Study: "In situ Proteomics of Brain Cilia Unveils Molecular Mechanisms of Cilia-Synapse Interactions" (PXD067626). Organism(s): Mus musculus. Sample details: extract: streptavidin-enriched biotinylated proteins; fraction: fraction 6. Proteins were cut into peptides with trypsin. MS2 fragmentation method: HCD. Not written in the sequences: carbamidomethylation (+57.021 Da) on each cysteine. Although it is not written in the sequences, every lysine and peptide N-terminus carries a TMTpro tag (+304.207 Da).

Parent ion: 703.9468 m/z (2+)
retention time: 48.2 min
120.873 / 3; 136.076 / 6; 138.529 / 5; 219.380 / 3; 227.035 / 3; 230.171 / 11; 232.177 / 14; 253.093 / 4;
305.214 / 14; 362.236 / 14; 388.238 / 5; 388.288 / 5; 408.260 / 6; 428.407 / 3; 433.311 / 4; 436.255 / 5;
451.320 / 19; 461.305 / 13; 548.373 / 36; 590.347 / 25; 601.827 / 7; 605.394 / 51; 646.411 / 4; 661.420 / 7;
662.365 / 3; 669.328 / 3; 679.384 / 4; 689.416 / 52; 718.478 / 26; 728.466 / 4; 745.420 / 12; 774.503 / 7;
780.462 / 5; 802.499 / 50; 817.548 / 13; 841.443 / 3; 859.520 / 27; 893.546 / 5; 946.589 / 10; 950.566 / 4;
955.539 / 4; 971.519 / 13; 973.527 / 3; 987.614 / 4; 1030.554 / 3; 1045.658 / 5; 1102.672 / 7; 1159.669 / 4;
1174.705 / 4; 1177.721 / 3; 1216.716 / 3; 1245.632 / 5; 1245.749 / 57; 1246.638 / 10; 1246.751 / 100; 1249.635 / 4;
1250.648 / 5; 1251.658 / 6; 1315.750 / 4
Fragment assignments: y1 +K (451.320); y2 +P (548.373); y3 +G (605.394); y4 +L (718.478); y5 +V (817.548); y6 +E (946.589); y7 +V (1045.658); b1 +G (362.236); b2 +V (461.305); b3 +E (590.347); b4 +V (689.416); b5 +L (802.499); b6 +G (859.520); a2 (433.311); a4 (661.420); a5 (774.503); intact tag (305.214)
Peptide matches:
  GVEVLGPK, probability 99%
Mods: only the fixed ones
Intensity explained: 50%
Bond coverage: 7 of 7
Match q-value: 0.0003
Source protein: Cullin-9 (Cul9, Q80TT8)
Residues: 1294-1301
Organism: Mus musculus
Precursor neutral mass: 1405.879 Da
Residues whose order the peaks leave open: none